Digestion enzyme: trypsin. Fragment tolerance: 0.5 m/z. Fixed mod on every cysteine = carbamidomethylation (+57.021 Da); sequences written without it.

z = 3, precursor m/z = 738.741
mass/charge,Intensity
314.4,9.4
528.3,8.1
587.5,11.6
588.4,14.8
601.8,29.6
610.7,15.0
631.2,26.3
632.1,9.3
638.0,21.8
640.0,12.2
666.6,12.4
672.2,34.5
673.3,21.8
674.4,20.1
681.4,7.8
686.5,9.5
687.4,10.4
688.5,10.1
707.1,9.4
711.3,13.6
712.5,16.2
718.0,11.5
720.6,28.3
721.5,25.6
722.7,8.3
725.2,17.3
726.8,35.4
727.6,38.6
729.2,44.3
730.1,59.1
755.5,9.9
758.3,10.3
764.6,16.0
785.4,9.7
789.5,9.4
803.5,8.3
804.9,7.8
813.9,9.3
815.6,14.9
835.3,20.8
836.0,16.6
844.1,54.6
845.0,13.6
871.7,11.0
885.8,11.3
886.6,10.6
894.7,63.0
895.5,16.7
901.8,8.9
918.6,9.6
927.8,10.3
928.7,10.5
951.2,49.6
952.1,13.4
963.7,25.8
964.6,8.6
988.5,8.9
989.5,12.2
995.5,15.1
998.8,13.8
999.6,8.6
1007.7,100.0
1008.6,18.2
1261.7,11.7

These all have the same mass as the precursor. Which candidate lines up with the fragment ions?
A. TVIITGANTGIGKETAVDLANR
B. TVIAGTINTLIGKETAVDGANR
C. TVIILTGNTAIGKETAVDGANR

The answer is A. How many b and y ions does each candidate match? 21 for A, 12 for B and 8 for C.

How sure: 99%
Fragment annotation: {"588.4": "y5", "687.4": "y6", "758.3": "y7", "988.5": "y9", "587.5": "y11++", "815.6": "y16++", "844.1": "y17++", "894.7": "y18++", "951.2": "y19++", "1007.7": "y20++", "314.4": "b3", "528.3": "b5", "729.2": "b15++", "764.6": "b16++", "813.9": "b17++", "963.7": "b20++", "755.5": "b16-H2O++", "804.9": "b17-H2O++", "672.2": "y20+++ or y13++", "871.7": "b18++ or b9"}